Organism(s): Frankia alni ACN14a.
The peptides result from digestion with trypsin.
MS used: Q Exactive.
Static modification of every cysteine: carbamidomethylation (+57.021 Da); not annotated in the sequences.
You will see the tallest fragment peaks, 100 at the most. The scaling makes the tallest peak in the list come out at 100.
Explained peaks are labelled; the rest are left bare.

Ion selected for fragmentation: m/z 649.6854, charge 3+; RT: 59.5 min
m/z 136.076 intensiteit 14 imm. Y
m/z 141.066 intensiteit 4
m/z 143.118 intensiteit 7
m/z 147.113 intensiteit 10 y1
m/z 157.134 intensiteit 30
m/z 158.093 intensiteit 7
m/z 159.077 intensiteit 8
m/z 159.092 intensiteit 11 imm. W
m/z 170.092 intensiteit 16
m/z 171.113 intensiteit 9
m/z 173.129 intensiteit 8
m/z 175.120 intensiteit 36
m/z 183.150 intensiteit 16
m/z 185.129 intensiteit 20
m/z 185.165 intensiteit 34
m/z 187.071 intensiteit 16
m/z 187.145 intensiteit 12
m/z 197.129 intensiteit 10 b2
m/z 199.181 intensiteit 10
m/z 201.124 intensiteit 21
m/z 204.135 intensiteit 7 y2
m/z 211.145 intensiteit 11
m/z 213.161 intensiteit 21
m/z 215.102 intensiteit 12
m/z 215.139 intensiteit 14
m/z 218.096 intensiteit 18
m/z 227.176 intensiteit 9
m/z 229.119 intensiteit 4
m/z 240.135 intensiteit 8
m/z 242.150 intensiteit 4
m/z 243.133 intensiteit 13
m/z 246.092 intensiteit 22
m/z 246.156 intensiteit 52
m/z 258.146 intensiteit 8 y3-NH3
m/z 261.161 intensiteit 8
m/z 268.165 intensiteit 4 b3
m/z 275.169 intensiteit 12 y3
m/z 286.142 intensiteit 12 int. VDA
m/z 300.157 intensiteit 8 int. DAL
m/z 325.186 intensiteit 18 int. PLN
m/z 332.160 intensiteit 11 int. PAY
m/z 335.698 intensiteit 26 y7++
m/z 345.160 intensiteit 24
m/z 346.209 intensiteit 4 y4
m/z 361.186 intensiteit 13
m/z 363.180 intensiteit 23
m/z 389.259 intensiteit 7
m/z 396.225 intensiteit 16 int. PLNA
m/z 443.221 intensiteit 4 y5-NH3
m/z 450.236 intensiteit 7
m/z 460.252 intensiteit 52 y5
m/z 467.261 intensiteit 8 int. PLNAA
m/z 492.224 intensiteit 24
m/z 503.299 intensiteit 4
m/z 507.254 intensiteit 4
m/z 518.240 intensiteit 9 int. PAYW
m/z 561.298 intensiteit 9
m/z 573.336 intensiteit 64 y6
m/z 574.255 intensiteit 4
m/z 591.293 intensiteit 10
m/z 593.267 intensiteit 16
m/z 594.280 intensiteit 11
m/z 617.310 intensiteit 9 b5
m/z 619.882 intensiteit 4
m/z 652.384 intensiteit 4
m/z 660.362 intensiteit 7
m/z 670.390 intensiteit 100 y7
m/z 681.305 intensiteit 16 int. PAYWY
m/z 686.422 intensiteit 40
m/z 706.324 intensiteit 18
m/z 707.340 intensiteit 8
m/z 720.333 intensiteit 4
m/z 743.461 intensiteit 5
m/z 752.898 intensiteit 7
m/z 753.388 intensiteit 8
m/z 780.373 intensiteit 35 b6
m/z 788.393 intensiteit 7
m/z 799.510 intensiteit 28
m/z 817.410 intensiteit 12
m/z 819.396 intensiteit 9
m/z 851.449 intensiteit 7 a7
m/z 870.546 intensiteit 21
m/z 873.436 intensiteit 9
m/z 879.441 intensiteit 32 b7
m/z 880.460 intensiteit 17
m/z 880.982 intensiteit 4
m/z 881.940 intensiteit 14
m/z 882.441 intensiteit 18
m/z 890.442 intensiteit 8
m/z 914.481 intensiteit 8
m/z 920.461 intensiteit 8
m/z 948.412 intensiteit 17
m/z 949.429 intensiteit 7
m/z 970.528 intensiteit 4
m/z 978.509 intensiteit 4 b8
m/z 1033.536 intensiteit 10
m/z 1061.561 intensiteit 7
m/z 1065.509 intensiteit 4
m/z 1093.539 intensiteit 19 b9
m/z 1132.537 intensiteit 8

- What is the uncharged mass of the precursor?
  Subtract 1.00728 from the m/z and multiply the result by 3: 1946.034 Da.

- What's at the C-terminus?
  Lysine, i.e. K.

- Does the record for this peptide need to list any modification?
  No modification to report.

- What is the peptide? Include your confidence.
  VPAYWYVVDALPLNAAGK (prob. 99%)

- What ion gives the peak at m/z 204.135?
  The identity of the m/z 204.135 peak is y2: the last 2 residues (GK), charge 1+.

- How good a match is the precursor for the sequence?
  The error is +2.1 ppm, given a calculated m/z of 649.6840.

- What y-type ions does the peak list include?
  y1, y2, y3, y4, y5, y6 and y7.

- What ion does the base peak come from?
  m/z 670.390: y7, the last 7 residues (PLNAAGK), charge 1+.